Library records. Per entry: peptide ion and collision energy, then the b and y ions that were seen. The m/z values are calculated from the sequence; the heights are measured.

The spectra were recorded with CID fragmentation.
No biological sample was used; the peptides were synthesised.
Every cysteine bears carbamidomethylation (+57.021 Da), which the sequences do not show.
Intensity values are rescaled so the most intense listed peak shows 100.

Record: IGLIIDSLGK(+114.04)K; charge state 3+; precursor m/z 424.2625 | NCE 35
171.113 ... 10 "b2"
223.640 ... 2 "y3++"
280.182 ... 5 "y4++"
284.197 ... 20 "b3"
323.698 ... 12 "y5++"
381.211 ... 16 "y6++"
389.251 ... 6 "y2"
397.281 ... 24 "b4"
437.753 ... 31 "y7++"
446.272 ... 69 "y3"
494.295 ... 60 "y8++"
510.365 ... 8 "b5"
550.837 ... 43 "y9++"
559.356 ... 9 "y4"
562.837 ... 2 "b10++"
579.348 ... 100 "y10++"
625.392 ... 8 "b6"
646.388 ... 8 "y5"
712.424 ... 14 "b7"
761.415 ... 6 "y6"
874.499 ... 4 "y7"

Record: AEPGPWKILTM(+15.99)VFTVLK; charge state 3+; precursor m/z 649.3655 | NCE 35
607.381 ... 5 "y5"
796.468 ... 5 "y13++"
873.505 ... 100 "y15++"
900.492 ... 5 "b16++"
954.533 ... 3 "y8"

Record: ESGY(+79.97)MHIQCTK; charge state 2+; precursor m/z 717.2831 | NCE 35
217.082 ... 3 "b2"
248.160 ... 17 "y2"
274.103 ... 18 "b3"
325.171 ... 6 "y5++"
393.120 ... 5 "b6++"
393.700 ... 4 "y6++"
408.191 ... 48 "y3"
449.662 ... 25 "b7++"
459.220 ... 24 "y7++"
513.691 ... 22 "b8++"
517.133 ... 15 "b4"
536.250 ... 80 "y4"
580.735 ... 14 "y8++"
609.246 ... 100 "y9++"
644.230 ... 32 "b10++"
648.174 ... 20 "b5"
649.334 ... 79 "y5"
652.762 ... 60 "y10++"
785.232 ... 28 "b6"
786.393 ... 82 "y6"
898.316 ... 33 "b7"
917.433 ... 53 "y7"
1026.375 ... 16 "b8"
1160.463 ... 8 "y8"
1186.406 ... 11 "b9"
1217.484 ... 4 "y9"
1287.453 ... 23 "b10"
1304.516 ... 8 "y10"

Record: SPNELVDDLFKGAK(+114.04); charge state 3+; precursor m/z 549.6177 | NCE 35
185.092 ... 16 "b2"
195.111 ... 1 "y3++"
259.158 ... 3 "y4++"
261.156 ... 12 "y1"
299.135 ... 4 "b3"
332.193 ... 26 "y2"
389.214 ... 36 "y3"
428.178 ... 11 "b4"
446.748 ... 19 "y7++"
504.261 ... 13 "y8++"
517.309 ... 79 "y4"
541.262 ... 84 "b5"
553.796 ... 24 "y9++"
610.338 ... 17 "y10++"
629.819 ... 14 "b11++"
640.330 ... 22 "b6"
658.330 ... 15 "b12++"
664.378 ... 100 "y5"
674.859 ... 12 "y11++"
693.849 ... 27 "b13++"
731.880 ... 54 "y12++"
755.357 ... 12 "b7"
777.462 ... 8 "y6"
780.407 ... 15 "y13++"
870.384 ... 47 "b8"
892.489 ... 4 "y7"
983.468 ... 15 "b9"
1007.516 ... 2 "y8"
1106.584 ... 2 "y9"
1130.536 ... 3 "b10"

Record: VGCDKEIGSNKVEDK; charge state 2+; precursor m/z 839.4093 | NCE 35
262.140 ... 4 "y2"
317.128 ... 3 "b3"
391.182 ... 4 "y3"
432.155 ... 12 "b4"
490.251 ... 7 "y4"
560.250 ... 7 "b5"
594.788 ... 2 "b11++"
618.346 ... 4 "y5"
623.836 ... 8 "y11++"
644.322 ... 8 "b12++"
681.349 ... 3 "y12++"
689.292 ... 15 "b6"
708.843 ... 11 "b13++"
732.389 ... 4 "y6"
761.364 ... 11 "y13++"
766.357 ... 100 "b14++"
789.875 ... 15 "y14++"
802.376 ... 33 "b7"
819.421 ... 6 "y7"
859.398 ... 8 "b8"
876.442 ... 36 "y8"
946.430 ... 3 "b9"
989.526 ... 29 "y9"
1060.473 ... 5 "b10"
1118.569 ... 25 "y10"
1188.568 ... 7 "b11"
1246.664 ... 13 "y11"
1287.636 ... 9 "b12"
1361.691 ... 3 "y12"
1416.679 ... 12 "b13"
1531.706 ... 6 "b14"

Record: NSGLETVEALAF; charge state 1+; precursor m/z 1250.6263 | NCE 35
649.356 ... 2 "y6"
701.346 ... 5 "b7"
750.403 ... 1 "y7"
830.389 ... 4 "b8"
879.446 ... 2 "y8"
901.426 ... 16 "b9"
1014.510 ... 67 "b10"
1049.551 ... 8 "y10"
1085.547 ... 100 "b11"

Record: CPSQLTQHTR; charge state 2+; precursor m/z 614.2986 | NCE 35
175.119 ... 2 "y1"
258.091 ... 12 "b2"
276.167 ... 22 "y2"
345.123 ... 14 "b3"
378.212 ... 4 "y6++"
413.226 ... 38 "y3"
442.241 ... 3 "y7++"
473.181 ... 16 "b4"
476.719 ... 40 "b8++"
485.757 ... 100 "y8++"
527.243 ... 3 "b9++"
534.283 ... 39 "y9++"
541.284 ... 34 "y4"
586.265 ... 21 "b5"
642.332 ... 84 "y5"
687.313 ... 6 "b6"
755.416 ... 59 "y6"
815.372 ... 10 "b7"
883.474 ... 27 "y7"
952.431 ... 21 "b8"
970.506 ... 37 "y8"
1053.478 ... 14 "b9"
1067.559 ... 2 "y9"